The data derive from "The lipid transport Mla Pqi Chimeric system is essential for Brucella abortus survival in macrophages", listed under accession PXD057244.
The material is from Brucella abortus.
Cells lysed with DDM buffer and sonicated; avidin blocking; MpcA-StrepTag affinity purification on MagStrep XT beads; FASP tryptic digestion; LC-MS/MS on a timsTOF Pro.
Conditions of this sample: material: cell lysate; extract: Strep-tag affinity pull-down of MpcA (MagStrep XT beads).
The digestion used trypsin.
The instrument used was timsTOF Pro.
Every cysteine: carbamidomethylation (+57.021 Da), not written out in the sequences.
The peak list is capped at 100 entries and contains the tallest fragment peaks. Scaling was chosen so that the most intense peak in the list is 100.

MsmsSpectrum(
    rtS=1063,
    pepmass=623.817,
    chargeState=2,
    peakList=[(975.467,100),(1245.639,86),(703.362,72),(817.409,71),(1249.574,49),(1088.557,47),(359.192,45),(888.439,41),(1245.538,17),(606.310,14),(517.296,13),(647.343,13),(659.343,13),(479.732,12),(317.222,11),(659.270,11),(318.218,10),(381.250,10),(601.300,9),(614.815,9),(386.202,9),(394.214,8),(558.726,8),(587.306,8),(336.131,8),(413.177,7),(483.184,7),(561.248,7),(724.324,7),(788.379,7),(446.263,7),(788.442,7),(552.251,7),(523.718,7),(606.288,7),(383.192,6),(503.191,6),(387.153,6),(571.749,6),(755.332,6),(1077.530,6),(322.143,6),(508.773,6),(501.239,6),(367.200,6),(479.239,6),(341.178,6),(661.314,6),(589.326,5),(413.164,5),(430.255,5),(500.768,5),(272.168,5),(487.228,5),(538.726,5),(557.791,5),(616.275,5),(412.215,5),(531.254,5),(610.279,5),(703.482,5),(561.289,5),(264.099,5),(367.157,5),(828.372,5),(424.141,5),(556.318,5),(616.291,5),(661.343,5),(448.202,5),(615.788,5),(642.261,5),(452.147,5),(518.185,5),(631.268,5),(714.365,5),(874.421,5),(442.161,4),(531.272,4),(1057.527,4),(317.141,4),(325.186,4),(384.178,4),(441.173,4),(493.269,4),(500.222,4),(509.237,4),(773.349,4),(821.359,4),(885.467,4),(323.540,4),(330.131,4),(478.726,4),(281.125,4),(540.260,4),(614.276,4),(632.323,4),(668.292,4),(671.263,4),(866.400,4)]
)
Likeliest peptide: GTISANGEAEIGK, 99%
Modifications: none; Elemental formula: C51H87N15O21; Calculated mass: 1245.6201 Da; Bonds covered: 9 of 12; Taxon: Brucella abortus; Neutral mass: 1245.619 Da; Order taken from the database: G1-T2, I11-K13
Interpreted peaks: 317.222 y3, 330.131 int. EAE, 341.178 b4-H2O, 359.192 b4, 386.202 int. ISAN, 387.153 int. GEAE, 412.215 b5-H2O, 446.263 y4, 479.239 y10-H2O 2+, 479.732 y10-NH3 2+, 517.296 y5, 601.300 b7, 614.815 parent-H2O 2+, 703.362 y7, 817.409 y8, 888.439 y9, 975.467 y10, 1088.557 y11